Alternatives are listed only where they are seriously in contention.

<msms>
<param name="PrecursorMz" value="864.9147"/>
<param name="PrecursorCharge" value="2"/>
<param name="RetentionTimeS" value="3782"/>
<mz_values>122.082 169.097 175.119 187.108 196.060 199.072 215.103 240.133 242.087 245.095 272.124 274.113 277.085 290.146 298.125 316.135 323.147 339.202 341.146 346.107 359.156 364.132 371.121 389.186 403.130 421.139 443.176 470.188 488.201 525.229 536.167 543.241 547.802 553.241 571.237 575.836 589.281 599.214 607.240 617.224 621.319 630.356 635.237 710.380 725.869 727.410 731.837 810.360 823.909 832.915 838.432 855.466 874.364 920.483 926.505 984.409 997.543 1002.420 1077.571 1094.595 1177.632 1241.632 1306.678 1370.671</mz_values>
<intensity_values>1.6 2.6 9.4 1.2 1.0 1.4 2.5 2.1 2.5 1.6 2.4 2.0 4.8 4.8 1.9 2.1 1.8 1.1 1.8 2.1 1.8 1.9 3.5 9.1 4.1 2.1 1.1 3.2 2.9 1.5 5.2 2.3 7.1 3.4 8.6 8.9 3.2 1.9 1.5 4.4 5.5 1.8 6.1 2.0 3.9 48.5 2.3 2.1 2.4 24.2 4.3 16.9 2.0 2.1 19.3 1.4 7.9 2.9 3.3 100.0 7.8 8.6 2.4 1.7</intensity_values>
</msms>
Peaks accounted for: 175.12 = y(1) +R, 290.15 = y(2) +D, 630.36 = y(5) +LQV, 727.41 = y(6) +P, 855.47 = y(7) +Q, 926.51 = y(8) +A, 997.54 = y(9) +A, 1094.60 = y(10) +P, 547.80 = y(10)++, 1241.63 = y(11) +M(ox), 621.32 = y(11)++, 1370.67 = y(12) +E, 215.10 = b(2) +VD, 272.12 = b(3) +G, 359.16 = b(4) +S, 488.20 = b(5) +E, 635.24 = b(6) +M(ox), 874.36 = b(9) +PAA, 1002.42 = b(10) +Q, 710.38 = y(6)-NH3, 1077.57 = y(10)-NH3, 1177.63 = y(11)-CH4SO, 1306.68 = y(12)-CH4SO, 341.15 = b(4)-H2O, 470.19 = b(5)-H2O, 571.24 = b(6)-CH4SO, 617.22 = b(6)-H2O, 810.36 = b(9)-CH4SO, 984.41 = b(10)-H2O, 187.11 = a(2), 607.24 = a(6), 832.92 = precursor-CH4SO++, 169.10 = int PA, 240.13 = int PAA, 245.10 = int M(ox)P, 277.09 = int EM(ox), 316.14 = int M(ox)PA, 339.20 = int QPL, 421.14 = int GSEM(ox)
Proposed peptide: VDGSEM(ox)PAAQPLQVDR [99%]
PTMs: oxidation on M6
Molecular formula: C71H117N21O27S
Monoisotopic mass: 1727.8148 Da
Bond coverage: 12 of 15
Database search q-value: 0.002
Observed mass: 1727.815 Da
Residues the ladder does not order: V1-D2, L12-V14

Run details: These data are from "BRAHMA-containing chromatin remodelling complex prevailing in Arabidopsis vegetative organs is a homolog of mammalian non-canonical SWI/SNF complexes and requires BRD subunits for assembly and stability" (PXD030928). Source species: Arabidopsis thaliana. The sample: strain: Col-0; extract: GFP-Trap immunoprecipitate, on-bead tryptic digest. The enzyme used for digestion was trypsin. MS/MS acquired on Orbitrap Exploris 480.